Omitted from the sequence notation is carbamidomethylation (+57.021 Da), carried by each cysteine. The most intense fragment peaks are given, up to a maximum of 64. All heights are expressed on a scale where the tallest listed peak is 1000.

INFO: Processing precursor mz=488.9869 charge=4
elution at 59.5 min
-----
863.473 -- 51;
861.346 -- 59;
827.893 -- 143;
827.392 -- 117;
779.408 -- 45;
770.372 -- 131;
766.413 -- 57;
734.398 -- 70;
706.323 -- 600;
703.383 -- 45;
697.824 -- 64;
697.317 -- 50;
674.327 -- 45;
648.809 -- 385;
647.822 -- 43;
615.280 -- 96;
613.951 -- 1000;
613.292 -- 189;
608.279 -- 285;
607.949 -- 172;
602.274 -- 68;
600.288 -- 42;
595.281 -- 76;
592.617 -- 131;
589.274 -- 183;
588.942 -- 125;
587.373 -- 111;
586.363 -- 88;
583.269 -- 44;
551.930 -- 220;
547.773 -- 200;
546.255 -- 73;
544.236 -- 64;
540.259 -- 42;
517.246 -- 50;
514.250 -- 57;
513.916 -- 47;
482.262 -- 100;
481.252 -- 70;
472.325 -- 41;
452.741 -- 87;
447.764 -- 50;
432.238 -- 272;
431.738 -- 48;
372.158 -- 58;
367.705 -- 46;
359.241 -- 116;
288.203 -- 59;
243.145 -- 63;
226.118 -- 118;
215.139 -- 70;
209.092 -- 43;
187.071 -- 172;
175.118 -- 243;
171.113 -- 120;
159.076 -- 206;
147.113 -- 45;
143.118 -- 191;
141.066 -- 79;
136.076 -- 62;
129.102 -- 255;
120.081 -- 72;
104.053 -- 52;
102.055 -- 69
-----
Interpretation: IGENKDAM[Oxidation]DGWFRLER, probability 50%; else IGENKDAMDGW[Oxidation]FRLER, probability 20%
Localization is not certain.
Neutral mass: 1951.918 Da
Explained peaks for the first candidate: imm. E (102.06), imm. M (104.05), imm. F (120.08), a2 (143.12), GE-CO internal (159.08), b2 (171.11), y1 (175.12), GE internal (187.07), NK internal (243.15), y7++ (482.26), y12+++ (513.92), y12+++ iso1 (514.25), y13+++ (551.93), y9++ (613.29), y15+++ (613.95), y10++ (648.81), y11-CH4SO++ (674.33), y11-H2O++ (697.32), y11-H2O++ iso1 (697.82), y5-NH3 (703.38), y11++ (706.32), y12++ (770.37), y13++ (827.39), y13++ iso1 (827.89)

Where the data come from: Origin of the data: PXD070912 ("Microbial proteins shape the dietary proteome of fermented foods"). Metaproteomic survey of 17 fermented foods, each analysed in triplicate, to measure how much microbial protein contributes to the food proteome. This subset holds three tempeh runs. Experimental condition: material: tempeh; extract: SDS lysate, S-Trap tryptic peptides. The protease used was trypsin. Which instrument and fragmentation? Orbitrap Exploris 480 and HCD.